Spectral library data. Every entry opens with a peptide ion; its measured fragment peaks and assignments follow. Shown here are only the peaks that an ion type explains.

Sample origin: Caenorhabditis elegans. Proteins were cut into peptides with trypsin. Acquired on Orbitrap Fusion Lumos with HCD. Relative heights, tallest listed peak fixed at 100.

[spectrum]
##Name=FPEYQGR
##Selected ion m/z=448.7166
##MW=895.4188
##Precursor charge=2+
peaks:
120.081 : 43 <immonium F>
136.076 : 21 <immonium Y>
158.092 : 5 <y1-NH3+>
175.119 : 24 <y1+>
199.108 : 21 <int PE-CO>
217.135 : 13 <a2+>
227.104 : 26 <int PE>
232.140 : 5 <y2+>
245.130 : 8 <b2+>
343.171 : 11 <y3-NH3+>
360.202 : 15 <y3+>
375.184 : 90 <y6++>
523.267 : 88 <y4+>
634.292 : 9 <y5-H2O+>
652.308 : 100 <y5+>
749.361 : 65 <y6+>
Confidence: 99%

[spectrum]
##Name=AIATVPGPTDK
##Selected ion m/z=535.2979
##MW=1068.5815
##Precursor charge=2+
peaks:
129.103 : 2 <y1-H2O+>
147.113 : 2 <y1+>
157.134 : 28 <a2+>
173.093 : 3 <int AT>
185.129 : 19 <b2+>
254.151 : 6 <int VPG>
256.167 : 6 <b3+>
339.204 : 16 <b4-H2O+>
357.215 : 5 <b4+>
438.274 : 5 <b5-H2O+>
460.241 : 5 <y4+>
468.211 : 12 <int PGPTD>
517.266 : 7 <y5+>
596.306 : 7 <y6-H2O+>
614.316 : 100 <y6+>
713.384 : 10 <y7+>
814.433 : 9 <y8+>
867.452 : 3 <y9-H2O+>
885.470 : 41 <y9+>
Confidence: 99%

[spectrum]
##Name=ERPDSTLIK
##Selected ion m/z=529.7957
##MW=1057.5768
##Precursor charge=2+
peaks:
129.102 : 10 <y1-H2O+>
130.086 : 13 <y1-NH3+>
147.113 : 33 <y1+>
242.187 : 3 <y2-H2O+>
260.198 : 20 <y2+>
269.125 : 5 <b2-NH3+>
286.152 : 5 <b2+>
334.655 : 3 <b6-H2O++>
373.283 : 3 <y3+>
391.196 : 5 <b7-H2O++>
465.277 : 16 <y8++>
498.233 : 14 <b4+>
520.792 : 15 <prec-H2O++>
561.369 : 3 <y5+>
668.304 : 11 <b6-H2O+>
686.314 : 36 <b6+>
771.405 : 24 <a7+>
773.448 : 14 <y7+>
781.385 : 7 <b7-H2O+>
799.398 : 100 <b7+>
884.486 : 23 <a8+>
912.482 : 40 <b8+>
Confidence: 99%